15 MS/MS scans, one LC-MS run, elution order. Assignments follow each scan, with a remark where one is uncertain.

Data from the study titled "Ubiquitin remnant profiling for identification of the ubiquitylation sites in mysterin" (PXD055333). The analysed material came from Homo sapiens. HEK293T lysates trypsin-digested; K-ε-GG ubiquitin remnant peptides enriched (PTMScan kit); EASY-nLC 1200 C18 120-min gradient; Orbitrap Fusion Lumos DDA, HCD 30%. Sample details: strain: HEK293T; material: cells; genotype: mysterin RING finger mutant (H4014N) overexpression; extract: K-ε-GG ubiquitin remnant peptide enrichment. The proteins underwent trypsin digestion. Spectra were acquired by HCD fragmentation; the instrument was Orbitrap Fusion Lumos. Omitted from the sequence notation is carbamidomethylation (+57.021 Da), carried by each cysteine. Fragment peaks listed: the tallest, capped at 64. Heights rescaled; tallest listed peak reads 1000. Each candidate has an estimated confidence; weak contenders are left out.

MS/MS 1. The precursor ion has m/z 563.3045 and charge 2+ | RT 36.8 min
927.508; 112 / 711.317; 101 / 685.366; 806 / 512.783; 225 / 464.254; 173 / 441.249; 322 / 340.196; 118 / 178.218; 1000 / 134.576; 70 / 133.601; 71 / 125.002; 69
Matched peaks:
y7	685.366
y8 +K(gg)	927.508
y8²⁺	464.254
y9²⁺ +P	512.783
b3 +TPK(gg)	441.249
Match: TPK(gg)PGELGGR (prob. 0.90)
Calculated monoisotopic mass: 1124.5938 Da
Error: +0.6 ppm
Share of listed intensity explained: 53%
Backbone bonds with an ion: 3 of 9
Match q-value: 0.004
Order taken from the database: P4-R10

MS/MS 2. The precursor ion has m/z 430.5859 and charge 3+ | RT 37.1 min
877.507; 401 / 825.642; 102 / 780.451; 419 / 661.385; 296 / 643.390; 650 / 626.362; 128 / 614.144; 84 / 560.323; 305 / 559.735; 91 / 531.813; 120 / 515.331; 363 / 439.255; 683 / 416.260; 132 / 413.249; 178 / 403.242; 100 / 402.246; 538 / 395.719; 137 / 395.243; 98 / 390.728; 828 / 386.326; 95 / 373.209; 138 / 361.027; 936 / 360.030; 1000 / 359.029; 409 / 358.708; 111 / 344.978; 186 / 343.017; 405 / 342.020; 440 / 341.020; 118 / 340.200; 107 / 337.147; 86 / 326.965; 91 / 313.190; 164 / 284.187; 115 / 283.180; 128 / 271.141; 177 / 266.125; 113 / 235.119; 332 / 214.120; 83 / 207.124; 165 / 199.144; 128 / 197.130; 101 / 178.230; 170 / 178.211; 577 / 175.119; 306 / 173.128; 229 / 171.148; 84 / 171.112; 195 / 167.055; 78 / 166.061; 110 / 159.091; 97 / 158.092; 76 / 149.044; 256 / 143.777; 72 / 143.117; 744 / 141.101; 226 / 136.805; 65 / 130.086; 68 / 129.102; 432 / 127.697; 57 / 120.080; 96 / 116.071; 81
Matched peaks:
y1 +R	175.119
y4 +GGI	402.246
y5 +I	515.331
y6 +Q	643.390
y7 +H	780.451
y7²⁺	390.728
y8 +P	877.507
y8²⁺	439.255
y9²⁺ +K(gg)	560.323
b2 +AV	171.112
b3 +K(gg)	413.249
y1-NH3	158.092
y6-NH3	626.362
b3-H2O	395.243
a2	143.117
Match: AVK(gg)PHQIGGIR (prob. 0.99)
Calculated monoisotopic mass: 1288.7364 Da
Error: -0.4 ppm
Share of listed intensity explained: 39%
Backbone bonds with an ion: 7 of 10
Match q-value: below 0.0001
Order taken from the database: A1-V2, G8-I10

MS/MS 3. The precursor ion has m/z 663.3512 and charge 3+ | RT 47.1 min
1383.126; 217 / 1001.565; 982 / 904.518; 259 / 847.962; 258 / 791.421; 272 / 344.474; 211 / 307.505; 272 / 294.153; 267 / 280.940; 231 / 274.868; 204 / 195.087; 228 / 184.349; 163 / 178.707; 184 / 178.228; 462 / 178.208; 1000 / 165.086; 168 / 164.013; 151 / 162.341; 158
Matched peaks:
y8	791.421
y9 +L	904.518
y10 +P	1001.565
y15²⁺	847.962
b2 +HG	195.087
b3 +V	294.153
Match: HGVPPPCK(gg)PLASASISQK (prob. 0.90)
Calculated monoisotopic mass: 1987.0309 Da
Error: +0.4 ppm
Share of listed intensity explained: 40%
Backbone bonds with an ion: 5 of 17
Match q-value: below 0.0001
Order taken from the database: H1-G2, P4-K8, A11-K18

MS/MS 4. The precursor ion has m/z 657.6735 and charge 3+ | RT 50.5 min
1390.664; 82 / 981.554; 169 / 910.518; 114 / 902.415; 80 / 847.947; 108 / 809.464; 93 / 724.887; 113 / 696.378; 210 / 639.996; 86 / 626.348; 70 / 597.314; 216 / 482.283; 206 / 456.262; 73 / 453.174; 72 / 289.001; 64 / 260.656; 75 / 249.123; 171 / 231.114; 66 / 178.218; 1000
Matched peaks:
y4	482.283
y5 +D	597.314
y6 +V	696.378
y7 +L	809.464
y8 +T	910.518
y9 +A	981.554
y14²⁺	847.947
y12-NH3²⁺	724.887
a2	249.123
Match: EFTQQNK(gg)ATLVDHGIR (prob. 0.90)
Calculated monoisotopic mass: 1969.9970 Da
Error: +0.9 ppm
Share of listed intensity explained: 46%
Backbone bonds with an ion: 7 of 15
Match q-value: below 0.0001
Order taken from the database: E1-F2, T3-K7, H13-R16

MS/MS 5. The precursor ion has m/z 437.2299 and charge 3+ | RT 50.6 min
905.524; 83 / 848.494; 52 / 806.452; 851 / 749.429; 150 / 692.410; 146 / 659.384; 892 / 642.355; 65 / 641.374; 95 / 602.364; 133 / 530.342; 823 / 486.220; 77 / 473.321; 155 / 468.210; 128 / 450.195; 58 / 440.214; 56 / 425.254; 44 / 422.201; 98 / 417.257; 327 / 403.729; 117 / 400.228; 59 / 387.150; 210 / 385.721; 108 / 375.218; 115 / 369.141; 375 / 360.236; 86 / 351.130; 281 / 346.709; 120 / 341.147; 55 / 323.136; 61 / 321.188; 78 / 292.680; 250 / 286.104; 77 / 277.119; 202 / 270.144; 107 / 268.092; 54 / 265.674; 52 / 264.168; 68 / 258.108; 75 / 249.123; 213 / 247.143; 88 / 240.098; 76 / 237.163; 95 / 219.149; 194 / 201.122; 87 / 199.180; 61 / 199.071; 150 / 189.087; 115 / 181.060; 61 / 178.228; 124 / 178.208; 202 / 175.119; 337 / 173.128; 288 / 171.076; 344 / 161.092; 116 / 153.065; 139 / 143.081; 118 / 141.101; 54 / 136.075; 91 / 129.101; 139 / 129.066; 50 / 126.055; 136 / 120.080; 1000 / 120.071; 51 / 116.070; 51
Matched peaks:
y1 +R	175.119
y2 +K(gg)	417.257
y3 +L	530.342
y3²⁺	265.674
y4 +E	659.384
y5 +F	806.452
y5²⁺	403.729
y6 +V	905.524
y2-NH3	400.228
y4-H2O	641.374
y4-NH3	642.355
y4-H2O²⁺	321.188
b2-H2O	199.071
b3-H2O	286.104
b4-H2O	387.150
b5-H2O	486.220
a2	189.087
int(TV-CO)	173.128
int(TV)	201.122
int(VF-CO)	219.149
int(VF)	247.143
int(FE-CO)	249.123
int(FE)	277.119
Imm-F	120.080
Match: ESSTVFELK(gg)R (prob. 0.99)
Calculated monoisotopic mass: 1308.6674 Da
Error: +0.4 ppm
Share of listed intensity explained: 58%
Backbone bonds with an ion: 6 of 9
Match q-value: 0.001
Order taken from the database: E1-T4

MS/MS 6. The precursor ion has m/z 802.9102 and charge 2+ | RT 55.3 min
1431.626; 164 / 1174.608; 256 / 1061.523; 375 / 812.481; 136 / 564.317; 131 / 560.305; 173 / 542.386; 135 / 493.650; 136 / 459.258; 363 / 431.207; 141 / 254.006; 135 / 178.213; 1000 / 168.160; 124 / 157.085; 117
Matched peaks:
y4	459.258
y5 +T	560.305
y9	1061.523
y10 +L	1174.608
b3 +MGK(gg)	431.207
Match: MGK(gg)LCIEVTPQSK (prob. 0.90)
Calculated monoisotopic mass: 1603.8062 Da
Error: -0.2 ppm
Share of listed intensity explained: 39%
Backbone bonds with an ion: 4 of 12
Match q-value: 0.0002
Order taken from the database: M1-K3, C5-V8, P10-K13

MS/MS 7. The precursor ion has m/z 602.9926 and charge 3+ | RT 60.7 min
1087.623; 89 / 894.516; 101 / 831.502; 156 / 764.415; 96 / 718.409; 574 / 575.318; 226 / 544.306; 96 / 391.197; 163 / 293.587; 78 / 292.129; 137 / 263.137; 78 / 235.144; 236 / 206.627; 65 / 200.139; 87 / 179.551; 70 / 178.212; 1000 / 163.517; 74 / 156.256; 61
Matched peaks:
y5	718.409
y6 +I	831.502
y8 +QQ	1087.623
y8²⁺	544.306
b2 +VY	263.137
b3 +Q	391.197
y12-NH3²⁺	764.415
a2	235.144
int(YQ)	292.129
Match: VYQVTEQQISEK(gg)LK (prob. 0.85); VYQVTEQQISEKLK(gg) (prob. 0.05)
Positional isomers that this scan does not fully resolve.
Calculated monoisotopic mass: 1805.9523 Da
Error: +2.0 ppm
Share of listed intensity explained: 48%
Backbone bonds with an ion: 5 of 13
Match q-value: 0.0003
Order taken from the database: V1-Y2, V4-E6, S10-K14

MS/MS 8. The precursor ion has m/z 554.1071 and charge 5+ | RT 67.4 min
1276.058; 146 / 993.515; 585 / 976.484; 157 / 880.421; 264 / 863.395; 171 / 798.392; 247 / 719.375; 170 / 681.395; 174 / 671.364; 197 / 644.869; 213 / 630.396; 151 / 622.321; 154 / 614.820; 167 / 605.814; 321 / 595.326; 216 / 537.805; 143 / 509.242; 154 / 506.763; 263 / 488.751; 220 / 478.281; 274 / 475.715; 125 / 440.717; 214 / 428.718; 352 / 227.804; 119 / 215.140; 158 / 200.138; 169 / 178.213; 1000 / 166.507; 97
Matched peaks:
y4	630.396
y7²⁺ +PDI	478.281
y10²⁺ +PVH	644.869
b4	509.242
b5 +L	622.321
b6 +P	719.375
b7²⁺ +H	428.718
b11²⁺	614.820
b12²⁺ +L	671.364
y8-H2O²⁺	537.805
b11-H2O²⁺	605.814
int(PDIK(gg)L)	681.395
Match: HELELPHLTSALHPVHPDIK(gg)LQK (prob. 0.45); HELELPHLTSALHPVHPDIKLQK(gg) (prob. 0.45)
Positional isomers that this scan does not fully resolve.

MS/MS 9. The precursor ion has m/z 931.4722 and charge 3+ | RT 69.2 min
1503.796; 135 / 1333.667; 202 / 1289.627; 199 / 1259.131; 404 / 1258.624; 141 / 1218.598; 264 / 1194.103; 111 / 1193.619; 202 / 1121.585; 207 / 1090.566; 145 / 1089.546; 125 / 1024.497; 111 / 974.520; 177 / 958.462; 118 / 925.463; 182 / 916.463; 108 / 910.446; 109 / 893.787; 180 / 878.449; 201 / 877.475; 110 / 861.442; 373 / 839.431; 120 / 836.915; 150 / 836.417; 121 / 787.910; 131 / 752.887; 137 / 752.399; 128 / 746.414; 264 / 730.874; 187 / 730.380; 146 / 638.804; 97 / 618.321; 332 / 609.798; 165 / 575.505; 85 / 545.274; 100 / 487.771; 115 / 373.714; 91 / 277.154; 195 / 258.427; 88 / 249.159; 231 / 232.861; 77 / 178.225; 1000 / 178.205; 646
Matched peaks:
y6	618.321
y7 +K	746.414
y7²⁺	373.714
y8 +D	861.442
y10 +DI	1089.546
y10²⁺	545.274
y11 +E	1218.598
y11²⁺	609.798
y12 +A	1289.627
y14²⁺ +GL	730.380
y16²⁺ +PD	836.417
y18²⁺ +PF	958.462
y22²⁺	1258.624
b2 +LY	277.154
b6	877.475
b7 +P	974.520
b7²⁺	487.771
b8 +F	1121.585
b10 +PD	1333.667
b12 +GL	1503.796
b12²⁺	752.399
b13²⁺ +A	787.910
a2	249.159
p-H2O³⁺	925.463
y16²⁺ isotope	836.915
y22²⁺ isotope	1259.131
Match: LYMK(gg)ARPFPDGLAEDIDKGEVSAR (prob. 0.90)
Calculated monoisotopic mass: 2791.3963 Da
Error: -0.6 ppm
Share of listed intensity explained: 57%
Backbone bonds with an ion: 11 of 23
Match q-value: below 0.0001
Order taken from the database: L1-Y2, M3-R6, P9-D10, G11-L12, D15-I16, G19-R24

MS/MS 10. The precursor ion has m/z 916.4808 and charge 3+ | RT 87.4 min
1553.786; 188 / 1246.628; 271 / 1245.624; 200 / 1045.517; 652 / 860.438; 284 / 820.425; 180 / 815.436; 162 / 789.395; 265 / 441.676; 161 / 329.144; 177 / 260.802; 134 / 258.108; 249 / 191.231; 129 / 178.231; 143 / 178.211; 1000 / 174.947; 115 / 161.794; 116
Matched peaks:
y7	789.395
y8 +A	860.438
y10 +GQ	1045.517
y12 +SI	1245.624
b3 +DAA	258.108
b4 +A	329.144
y12 isotope	1246.628
Match: DAAAVGNHVAK(gg)LLQSIGQAPESISEK (prob. 0.60)

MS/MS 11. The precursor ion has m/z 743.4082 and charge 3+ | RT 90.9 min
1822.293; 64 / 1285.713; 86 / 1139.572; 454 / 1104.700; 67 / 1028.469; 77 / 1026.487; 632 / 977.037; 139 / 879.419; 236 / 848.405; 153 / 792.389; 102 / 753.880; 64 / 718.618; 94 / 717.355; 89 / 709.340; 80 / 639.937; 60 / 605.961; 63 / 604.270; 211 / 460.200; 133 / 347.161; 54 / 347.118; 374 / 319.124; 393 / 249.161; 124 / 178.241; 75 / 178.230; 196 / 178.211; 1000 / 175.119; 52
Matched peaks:
y1 +R	175.119
y5	604.270
y6 +L	717.355
y7 +M	848.405
a2	249.161
Match: YIPQVK(gg)TPLLLMLGQEDR (prob. 0.60)
Probably co-isolated: CWIFSCLNVMR, charge 2, m/z 743.34; its peaks: b2 347.118, b3 460.200, y6 792.389, y7 879.419, y8 1026.487, y9 1139.572

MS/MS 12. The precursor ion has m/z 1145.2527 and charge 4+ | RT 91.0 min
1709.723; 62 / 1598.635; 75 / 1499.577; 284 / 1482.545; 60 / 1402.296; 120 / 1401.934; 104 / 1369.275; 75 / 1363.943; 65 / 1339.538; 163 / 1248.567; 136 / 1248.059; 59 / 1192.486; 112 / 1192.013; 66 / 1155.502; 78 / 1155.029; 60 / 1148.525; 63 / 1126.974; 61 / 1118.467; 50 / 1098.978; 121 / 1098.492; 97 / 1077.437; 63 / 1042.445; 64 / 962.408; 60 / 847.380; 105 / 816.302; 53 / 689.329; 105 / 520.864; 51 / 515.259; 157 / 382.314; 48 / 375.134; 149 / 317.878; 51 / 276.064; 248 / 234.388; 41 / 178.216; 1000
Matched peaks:
y4	515.259
y6 +SS	689.329
y8 +GT	847.380
y9 +D	962.408
y10 +D	1077.437
y11 +D	1192.486
y12 +F	1339.538
y13 +C	1499.577
y14 +V	1598.635
y18²⁺	1098.492
y19²⁺ +L	1155.029
y20²⁺ +W	1248.059
y35³⁺	1401.934
b2 +CD	276.064
b3 +V	375.134
b18²⁺	1042.445
b20²⁺ +WL	1192.013
y13-NH3	1482.545
b19-NH3²⁺	1126.974
y20²⁺ isotope	1248.567
Match: CDVTDNQSEVADKTEDYLWLK(gg)LNQVCFDDDGTSSPQDR (prob. 0.85)
Calculated monoisotopic mass: 4576.9871 Da
Error: -1.2 ppm
Share of listed intensity explained: 54%
Backbone bonds with an ion: 14 of 37
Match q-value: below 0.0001
Order taken from the database: C1-D2, T4-L18, K21-Q24, G31-T32, P35-R38

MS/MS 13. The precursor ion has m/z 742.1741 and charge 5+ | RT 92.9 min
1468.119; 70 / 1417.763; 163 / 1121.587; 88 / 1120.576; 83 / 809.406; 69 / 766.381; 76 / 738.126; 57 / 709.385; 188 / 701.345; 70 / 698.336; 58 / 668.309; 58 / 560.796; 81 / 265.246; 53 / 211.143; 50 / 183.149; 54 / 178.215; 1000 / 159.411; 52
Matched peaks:
y5	668.309
y8 +PLK(gg)	1120.576
y8²⁺	560.796
y11 +PLS	1417.763
y11²⁺	709.385
b7	809.406
y8 isotope	1121.587
Match: HKSDVEIPATVTAFSFEDDTVPLSPLK(gg)YMAQR (prob. 0.60)

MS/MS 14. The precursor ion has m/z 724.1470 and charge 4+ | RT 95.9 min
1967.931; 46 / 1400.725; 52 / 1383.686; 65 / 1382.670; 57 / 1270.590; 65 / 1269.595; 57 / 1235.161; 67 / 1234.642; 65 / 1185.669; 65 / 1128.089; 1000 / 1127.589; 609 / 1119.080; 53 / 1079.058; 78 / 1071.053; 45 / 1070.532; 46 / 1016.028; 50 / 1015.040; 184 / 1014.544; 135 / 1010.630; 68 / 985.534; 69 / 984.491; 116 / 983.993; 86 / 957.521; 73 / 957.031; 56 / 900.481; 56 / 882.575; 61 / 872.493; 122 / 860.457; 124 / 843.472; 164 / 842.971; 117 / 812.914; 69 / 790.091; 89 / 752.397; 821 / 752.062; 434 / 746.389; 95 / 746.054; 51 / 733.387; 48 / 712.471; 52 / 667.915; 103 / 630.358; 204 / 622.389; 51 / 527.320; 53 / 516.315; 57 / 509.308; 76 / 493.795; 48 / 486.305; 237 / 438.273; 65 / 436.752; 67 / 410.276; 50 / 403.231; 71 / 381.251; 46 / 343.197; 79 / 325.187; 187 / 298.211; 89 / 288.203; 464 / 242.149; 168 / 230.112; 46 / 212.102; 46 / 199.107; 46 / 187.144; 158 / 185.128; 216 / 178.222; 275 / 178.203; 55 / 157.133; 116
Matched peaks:
y2 +IR	288.203
y3 +D	403.231
y4 +L	516.315
y5 +N	630.358
y6 +K(gg)	872.493
y6²⁺	436.752
y13²⁺	842.971
y14²⁺ +D	900.481
y15²⁺ +L	957.031
y16²⁺ +D	1014.544
y17²⁺ +E	1079.058
y18²⁺ +P	1127.589
y18³⁺	752.062
y20²⁺ +TI	1234.642
b2 +LA	185.128
b3 +L	298.211
b5 +QT	527.320
y18-NH3²⁺	1119.080
b5-H2O	509.308
b6-H2O	622.389
a2	157.133
int(LQT-H2O)	325.187
int(LQT)	343.197
y18³⁺ isotope	752.397
y13²⁺ isotope	843.472
y16²⁺ isotope	1015.040
y18²⁺ isotope	1128.089
Match: LALQTIPEDLDLRDDSLLK(gg)NLDIR (prob. 0.99)
Calculated monoisotopic mass: 2892.5557 Da
Error: +1.1 ppm
Share of listed intensity explained: 66%
Backbone bonds with an ion: 15 of 23
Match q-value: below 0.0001
Order taken from the database: L1-A2, L12-L18, I23-R24

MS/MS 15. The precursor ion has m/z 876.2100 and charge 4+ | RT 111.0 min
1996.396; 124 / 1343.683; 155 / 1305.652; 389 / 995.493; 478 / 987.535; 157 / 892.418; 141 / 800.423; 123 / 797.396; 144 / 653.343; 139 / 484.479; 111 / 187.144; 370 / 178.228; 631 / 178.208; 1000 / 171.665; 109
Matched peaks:
y6	797.396
y8 +PT	995.493
y12	1305.652
y12²⁺	653.343
y23²⁺	1343.683
a2	187.144
Match: TLQAAAFLDFLWHNMKLPVPAAAPTPWETHK (prob. 0.60)